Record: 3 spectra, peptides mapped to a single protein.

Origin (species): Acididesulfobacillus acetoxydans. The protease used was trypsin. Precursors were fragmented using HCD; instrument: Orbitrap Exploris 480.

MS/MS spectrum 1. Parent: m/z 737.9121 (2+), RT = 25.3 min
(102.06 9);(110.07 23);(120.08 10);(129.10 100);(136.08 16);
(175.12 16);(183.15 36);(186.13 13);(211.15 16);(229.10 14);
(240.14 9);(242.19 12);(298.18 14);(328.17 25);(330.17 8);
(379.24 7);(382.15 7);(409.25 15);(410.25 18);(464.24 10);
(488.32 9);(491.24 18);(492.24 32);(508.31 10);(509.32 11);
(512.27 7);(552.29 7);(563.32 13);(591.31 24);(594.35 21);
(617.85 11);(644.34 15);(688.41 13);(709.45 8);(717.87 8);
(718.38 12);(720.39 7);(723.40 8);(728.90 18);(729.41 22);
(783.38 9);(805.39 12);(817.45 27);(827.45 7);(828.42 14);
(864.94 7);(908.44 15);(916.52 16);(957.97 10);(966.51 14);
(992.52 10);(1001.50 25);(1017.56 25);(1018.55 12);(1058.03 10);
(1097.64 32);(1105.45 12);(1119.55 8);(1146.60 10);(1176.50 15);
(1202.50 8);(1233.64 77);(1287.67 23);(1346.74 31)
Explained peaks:
175.12 → y1 +R
488.32 → y4 +ILS
688.41 → y6 +AE
817.45 → y7 +E
916.52 → y8 +V
1017.56 → y9 +T
1146.60 → y10 +E
1233.64 → y11 +S
1346.74 → y12 +L
242.19 → b2 +KL
728.90 → p-H2O(2+)
330.17 → int. LSE
102.06 → E immonium
729.41 → p-H2O(2+)+i
Leading candidate: KLSETVEAEILSR (confidence 99%)

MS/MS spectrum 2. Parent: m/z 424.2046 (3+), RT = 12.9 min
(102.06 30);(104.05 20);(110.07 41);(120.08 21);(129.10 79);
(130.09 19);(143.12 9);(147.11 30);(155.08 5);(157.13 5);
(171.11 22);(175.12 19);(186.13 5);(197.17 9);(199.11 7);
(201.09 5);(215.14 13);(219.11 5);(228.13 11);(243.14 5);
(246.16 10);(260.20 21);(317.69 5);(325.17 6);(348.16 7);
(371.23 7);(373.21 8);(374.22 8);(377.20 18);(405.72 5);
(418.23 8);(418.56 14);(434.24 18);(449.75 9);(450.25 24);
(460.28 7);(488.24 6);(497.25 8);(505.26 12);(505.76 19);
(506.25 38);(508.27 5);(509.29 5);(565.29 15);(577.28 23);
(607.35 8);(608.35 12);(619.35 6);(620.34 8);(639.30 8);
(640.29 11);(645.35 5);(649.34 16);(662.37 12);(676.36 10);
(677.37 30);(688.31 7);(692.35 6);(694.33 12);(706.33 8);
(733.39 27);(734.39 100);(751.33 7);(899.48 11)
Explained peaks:
175.12 → y1 +R
246.16 → y2 +A
377.20 → y3 +M
577.28 → y5 +AE
706.33 → y6 +E
434.24 → b4
565.29 → b5 +M
694.33 → b6 +E
488.24 → y4-H2O
688.31 → y6-H2O
102.06 → E immonium
104.05 → M immonium
Leading candidate: KYAAMEAEMAR (confidence 99%)
Likely also present: KIEPGHFAEIK/3 at m/z 423.57, with y1 147.11, y2 260.20, b3 371.23, y4 460.28, y5 607.35, b6 662.37

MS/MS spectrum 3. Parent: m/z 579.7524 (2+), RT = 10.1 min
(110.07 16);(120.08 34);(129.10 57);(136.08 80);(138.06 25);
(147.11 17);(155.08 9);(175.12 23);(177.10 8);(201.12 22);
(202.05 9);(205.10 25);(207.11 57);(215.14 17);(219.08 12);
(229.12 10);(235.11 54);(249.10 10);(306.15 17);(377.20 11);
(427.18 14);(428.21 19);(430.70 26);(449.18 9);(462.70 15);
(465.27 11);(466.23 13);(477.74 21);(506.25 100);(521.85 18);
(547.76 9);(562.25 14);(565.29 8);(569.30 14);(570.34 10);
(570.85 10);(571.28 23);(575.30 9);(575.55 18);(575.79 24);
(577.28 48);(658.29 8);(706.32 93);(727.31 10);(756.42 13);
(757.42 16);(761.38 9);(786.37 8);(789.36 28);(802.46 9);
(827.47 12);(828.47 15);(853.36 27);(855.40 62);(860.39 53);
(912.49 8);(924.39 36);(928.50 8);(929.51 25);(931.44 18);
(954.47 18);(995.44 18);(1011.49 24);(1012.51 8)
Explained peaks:
175.12 → y1 +R
377.20 → y3 +MA
506.25 → y4 +E
577.28 → y5 +A
706.32 → y6 +E
853.36 → y7 +M[Oxidation]
427.18 → y7(2+)
924.39 → y8 +A
462.70 → y8(2+)
995.44 → y9 +A
235.11 → b2 +YA
306.15 → b3 +A
789.36 → y7-CH4SO
860.39 → y8-CH4SO
430.70 → y8-CH4SO(2+)
931.44 → y9-CH4SO
207.11 → a2
219.08 → int. AM[Oxidation]
136.08 → Y immonium
Leading candidate: YAAM[Oxidation]EAEMAR (confidence 99%)

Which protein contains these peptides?
Formiminotransferase-cyclodeaminase protein (DEACI_0866, A0A8S0WLW6).

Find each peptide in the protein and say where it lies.
KYAAMEAEMAR (50-60), YAAMEAEMAR (51-60), KLSETVEAEILSR (194-206).

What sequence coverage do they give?
24 of its 208 residues (12%).